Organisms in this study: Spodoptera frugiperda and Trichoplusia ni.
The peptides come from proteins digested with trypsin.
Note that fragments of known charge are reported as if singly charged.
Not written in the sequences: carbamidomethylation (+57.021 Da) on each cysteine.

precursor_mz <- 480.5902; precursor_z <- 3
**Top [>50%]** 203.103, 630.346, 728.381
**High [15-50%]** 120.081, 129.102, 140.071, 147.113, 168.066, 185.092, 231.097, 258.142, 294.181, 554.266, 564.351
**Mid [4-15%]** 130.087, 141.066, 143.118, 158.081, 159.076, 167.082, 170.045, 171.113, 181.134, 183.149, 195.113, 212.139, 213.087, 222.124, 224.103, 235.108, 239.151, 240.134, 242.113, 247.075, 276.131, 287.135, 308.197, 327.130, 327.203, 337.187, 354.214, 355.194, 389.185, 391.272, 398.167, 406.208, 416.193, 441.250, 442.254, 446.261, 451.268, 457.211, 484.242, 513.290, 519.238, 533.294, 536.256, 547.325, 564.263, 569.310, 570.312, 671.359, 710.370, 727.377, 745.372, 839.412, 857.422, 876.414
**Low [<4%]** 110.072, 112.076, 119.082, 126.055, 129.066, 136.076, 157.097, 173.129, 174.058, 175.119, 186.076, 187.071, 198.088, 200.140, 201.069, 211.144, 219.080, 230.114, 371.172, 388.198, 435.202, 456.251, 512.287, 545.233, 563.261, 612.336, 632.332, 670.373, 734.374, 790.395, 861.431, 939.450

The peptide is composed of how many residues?
It has 13 residues.

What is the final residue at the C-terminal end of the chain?
That is lysine (K).

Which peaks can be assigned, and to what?
147.11: y1 +K | 446.26: y4 +GLE | 533.29: y5 +S | 630.35: y6 +P | 745.37: y7 +D | 876.41: y8 +M | 354.21: b3 +KQP | 451.27: b4 +P | 564.35: b5 +I | 129.10: y1-H2O | 130.09: y1-NH3 | 258.14: y2-H2O | 612.34: y6-H2O | 239.15: b2-H2O | 240.13: b2-NH3 | 120.08: b2-H2O^2+ | 337.19: b3-NH3 | 547.33: b5-NH3 | 224.10: internal PSG-H2O | 242.11: internal PSG | 308.20: internal PPI | 457.21: internal PIMD | 484.24: internal PSGLE | 554.27: internal PPIMD

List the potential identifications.
KQPPIMDPSGLEK
Confidence: 0.99